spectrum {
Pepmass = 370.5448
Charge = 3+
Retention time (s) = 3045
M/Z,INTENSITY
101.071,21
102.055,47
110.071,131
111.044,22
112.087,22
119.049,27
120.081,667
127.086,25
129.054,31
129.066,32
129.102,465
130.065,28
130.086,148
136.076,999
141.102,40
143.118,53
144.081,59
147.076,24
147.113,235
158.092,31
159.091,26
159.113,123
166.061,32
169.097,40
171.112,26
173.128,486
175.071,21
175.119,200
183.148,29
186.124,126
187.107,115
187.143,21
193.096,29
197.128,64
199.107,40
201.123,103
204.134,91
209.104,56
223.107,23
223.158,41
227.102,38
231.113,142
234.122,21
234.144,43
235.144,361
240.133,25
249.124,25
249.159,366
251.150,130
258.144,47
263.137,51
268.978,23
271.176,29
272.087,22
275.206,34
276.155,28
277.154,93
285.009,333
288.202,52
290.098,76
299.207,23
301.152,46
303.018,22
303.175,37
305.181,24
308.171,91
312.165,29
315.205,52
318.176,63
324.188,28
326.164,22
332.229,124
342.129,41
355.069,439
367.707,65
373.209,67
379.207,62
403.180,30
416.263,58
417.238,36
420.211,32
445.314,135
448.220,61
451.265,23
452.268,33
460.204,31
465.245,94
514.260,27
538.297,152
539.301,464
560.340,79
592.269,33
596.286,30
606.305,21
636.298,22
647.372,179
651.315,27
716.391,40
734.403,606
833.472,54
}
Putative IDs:
* LYVSSDLGKK (prob. 0.99)
Modifications: none | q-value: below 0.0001 | Species: Mus musculus | Measured neutral mass: 1108.613 Da | Order taken from the database: L1-Y2
Fragment annotation:
147.113	y1
275.206	y2
332.229	y3
445.314	y4
223.158	y4 2+
560.340	y5
647.372	y6
324.188	y6 2+
734.403	y7
367.707	y7 2+
833.472	y8
417.238	y8 2+
277.154	b2
129.102	y1-H2O
130.086	y1-NH3
315.205	y3-NH3
716.391	y7-H2O
249.159	a2
272.087	int SSD-H2O
290.098	int SSD
299.207	int LGK
403.180	int SSDL
136.076	imm Y

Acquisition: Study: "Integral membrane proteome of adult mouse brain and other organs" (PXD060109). Source organism: Mus musculus. Proteolytic enzyme: trypsin.